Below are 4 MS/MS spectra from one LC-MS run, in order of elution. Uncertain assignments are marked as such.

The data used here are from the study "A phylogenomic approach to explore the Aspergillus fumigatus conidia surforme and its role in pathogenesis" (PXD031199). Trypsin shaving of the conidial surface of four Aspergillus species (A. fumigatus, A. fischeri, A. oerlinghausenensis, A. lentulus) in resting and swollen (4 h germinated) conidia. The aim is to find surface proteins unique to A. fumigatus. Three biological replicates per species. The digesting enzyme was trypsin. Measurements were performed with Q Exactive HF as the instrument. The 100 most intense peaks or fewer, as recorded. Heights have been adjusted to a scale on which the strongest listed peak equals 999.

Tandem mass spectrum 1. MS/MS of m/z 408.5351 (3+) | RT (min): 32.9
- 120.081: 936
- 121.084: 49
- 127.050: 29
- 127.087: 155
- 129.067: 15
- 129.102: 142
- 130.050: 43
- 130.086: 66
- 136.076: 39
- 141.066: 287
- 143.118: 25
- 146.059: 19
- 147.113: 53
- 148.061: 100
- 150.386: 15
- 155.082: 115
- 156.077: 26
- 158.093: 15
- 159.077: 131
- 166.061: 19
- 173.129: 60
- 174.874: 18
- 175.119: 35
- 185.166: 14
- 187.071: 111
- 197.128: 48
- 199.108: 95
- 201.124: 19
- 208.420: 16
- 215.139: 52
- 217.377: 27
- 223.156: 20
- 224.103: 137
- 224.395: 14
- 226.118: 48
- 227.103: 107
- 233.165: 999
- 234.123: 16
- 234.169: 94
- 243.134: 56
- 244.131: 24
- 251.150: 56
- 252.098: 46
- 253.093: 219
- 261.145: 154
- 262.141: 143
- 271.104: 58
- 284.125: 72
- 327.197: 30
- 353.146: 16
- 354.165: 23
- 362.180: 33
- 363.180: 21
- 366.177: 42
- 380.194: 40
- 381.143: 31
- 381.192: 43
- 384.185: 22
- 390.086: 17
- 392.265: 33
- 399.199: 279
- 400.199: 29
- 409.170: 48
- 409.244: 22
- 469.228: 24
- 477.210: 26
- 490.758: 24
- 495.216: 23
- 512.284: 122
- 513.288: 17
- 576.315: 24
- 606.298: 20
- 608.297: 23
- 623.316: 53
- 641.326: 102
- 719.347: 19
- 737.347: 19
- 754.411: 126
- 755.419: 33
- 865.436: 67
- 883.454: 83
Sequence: none found

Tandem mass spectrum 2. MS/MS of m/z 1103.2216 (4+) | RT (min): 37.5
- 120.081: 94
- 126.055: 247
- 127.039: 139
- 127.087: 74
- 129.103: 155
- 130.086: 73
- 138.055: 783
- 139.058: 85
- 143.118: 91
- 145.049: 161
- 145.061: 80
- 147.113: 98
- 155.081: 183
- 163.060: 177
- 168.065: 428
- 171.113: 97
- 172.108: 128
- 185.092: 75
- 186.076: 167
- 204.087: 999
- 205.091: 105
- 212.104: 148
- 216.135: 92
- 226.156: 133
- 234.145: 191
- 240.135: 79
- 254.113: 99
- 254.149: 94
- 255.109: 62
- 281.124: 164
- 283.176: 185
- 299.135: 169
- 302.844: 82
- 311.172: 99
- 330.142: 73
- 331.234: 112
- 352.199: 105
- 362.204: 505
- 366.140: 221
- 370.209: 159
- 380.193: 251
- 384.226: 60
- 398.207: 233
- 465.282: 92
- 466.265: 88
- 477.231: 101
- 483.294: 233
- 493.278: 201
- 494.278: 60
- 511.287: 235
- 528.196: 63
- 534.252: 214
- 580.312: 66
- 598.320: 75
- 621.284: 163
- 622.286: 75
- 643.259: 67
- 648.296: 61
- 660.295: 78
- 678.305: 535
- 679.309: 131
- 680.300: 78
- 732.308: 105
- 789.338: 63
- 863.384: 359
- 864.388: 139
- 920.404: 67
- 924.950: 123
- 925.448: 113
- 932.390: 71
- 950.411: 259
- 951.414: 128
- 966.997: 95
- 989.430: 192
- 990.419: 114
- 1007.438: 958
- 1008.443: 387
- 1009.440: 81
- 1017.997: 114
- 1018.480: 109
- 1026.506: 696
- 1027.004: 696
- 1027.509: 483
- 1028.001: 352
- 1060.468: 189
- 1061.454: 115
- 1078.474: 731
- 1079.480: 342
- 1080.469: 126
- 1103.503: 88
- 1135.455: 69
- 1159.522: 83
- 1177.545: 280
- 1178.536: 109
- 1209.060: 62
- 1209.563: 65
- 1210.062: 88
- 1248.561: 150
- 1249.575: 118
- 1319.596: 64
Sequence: no peptide assigned

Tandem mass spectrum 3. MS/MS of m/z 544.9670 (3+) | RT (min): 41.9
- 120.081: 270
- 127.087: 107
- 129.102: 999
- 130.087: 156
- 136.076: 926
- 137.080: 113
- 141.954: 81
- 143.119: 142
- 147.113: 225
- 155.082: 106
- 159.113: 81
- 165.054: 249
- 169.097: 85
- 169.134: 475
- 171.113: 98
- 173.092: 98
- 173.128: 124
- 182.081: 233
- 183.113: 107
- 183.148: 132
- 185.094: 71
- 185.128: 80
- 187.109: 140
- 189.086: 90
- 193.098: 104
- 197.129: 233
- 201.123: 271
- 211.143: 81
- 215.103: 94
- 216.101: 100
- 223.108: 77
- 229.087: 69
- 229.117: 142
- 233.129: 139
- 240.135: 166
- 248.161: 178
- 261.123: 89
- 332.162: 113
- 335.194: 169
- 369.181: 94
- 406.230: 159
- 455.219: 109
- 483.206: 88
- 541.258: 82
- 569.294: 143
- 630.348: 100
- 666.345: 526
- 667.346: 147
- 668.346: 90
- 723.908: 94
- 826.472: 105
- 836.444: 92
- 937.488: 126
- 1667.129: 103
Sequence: no reliable match

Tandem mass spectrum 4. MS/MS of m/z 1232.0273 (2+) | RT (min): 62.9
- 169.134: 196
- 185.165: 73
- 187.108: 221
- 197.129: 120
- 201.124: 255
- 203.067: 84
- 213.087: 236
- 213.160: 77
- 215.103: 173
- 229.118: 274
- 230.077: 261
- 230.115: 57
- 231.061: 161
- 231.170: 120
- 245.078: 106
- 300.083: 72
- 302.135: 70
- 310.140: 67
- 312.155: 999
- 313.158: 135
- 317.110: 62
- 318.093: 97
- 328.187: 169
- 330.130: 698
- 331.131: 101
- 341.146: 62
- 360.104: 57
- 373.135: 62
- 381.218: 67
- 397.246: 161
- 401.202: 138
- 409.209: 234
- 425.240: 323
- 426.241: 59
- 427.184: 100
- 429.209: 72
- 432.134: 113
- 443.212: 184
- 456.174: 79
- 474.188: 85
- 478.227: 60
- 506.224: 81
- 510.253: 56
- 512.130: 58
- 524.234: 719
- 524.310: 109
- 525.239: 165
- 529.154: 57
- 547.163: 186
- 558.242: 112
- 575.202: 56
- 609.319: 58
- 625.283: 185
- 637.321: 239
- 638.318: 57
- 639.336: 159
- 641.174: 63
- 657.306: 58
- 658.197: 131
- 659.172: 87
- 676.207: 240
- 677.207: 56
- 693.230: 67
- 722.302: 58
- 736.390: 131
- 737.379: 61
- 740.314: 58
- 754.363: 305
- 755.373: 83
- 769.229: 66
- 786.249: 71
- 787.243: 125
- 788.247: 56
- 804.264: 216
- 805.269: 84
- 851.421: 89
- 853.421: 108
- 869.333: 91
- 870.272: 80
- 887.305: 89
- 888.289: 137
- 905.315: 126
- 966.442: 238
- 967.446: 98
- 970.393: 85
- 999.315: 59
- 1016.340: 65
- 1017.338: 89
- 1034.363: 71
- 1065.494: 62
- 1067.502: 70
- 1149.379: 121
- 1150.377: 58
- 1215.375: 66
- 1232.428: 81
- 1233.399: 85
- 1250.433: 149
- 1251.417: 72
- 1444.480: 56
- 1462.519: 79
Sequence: none found